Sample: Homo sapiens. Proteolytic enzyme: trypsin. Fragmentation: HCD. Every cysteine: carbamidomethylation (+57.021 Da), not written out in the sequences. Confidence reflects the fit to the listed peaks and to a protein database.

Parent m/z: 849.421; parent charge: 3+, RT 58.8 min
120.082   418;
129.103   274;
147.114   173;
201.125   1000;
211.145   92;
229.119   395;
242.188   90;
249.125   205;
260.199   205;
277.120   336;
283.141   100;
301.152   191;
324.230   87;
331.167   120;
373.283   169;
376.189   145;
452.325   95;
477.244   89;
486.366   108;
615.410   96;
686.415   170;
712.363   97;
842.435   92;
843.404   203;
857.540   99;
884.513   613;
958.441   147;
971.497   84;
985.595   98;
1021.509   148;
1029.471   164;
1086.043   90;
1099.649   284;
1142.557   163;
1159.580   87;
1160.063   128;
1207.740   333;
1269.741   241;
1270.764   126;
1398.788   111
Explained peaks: 120.082 is Imm-F | 129.103 is y1-18 | 147.114 is y1 | 201.125 is a2 | 229.119 is b2 | 242.188 is y2-18 | 249.125 is internal FE-28 | 260.199 is y2 | 277.120 is internal FE | 376.189 is b3 | 712.363 is y6 | 842.435 is y15^2+ | 843.404 is y7 | 958.441 is y8 | 1021.509 is y18^2+ | 1029.471 is y9 | 1086.043 is y19^2+ | 1142.557 is y10 | 1159.580 is y20^2+
Best hit: DIFETEQITLDVLADMGHEELK
Assignment confidence: secure, 99%
Next best: -
Mods: none | Elemental formula: C111H176N26O40S | Theoretical neutral mass: 2545.2258 Da | Intensity explained: 56% | Backbone bonds with an ion: 11 of 21 | Source protein: Poly [ADP-ribose] polymerase tankyrase-1 (TNKS, O95271) | Species: Homo sapiens | Neutral mass: 2545.241 Da | Residues the ladder does not order: D1-I2, T5-Q7, I8-V12, G17-E20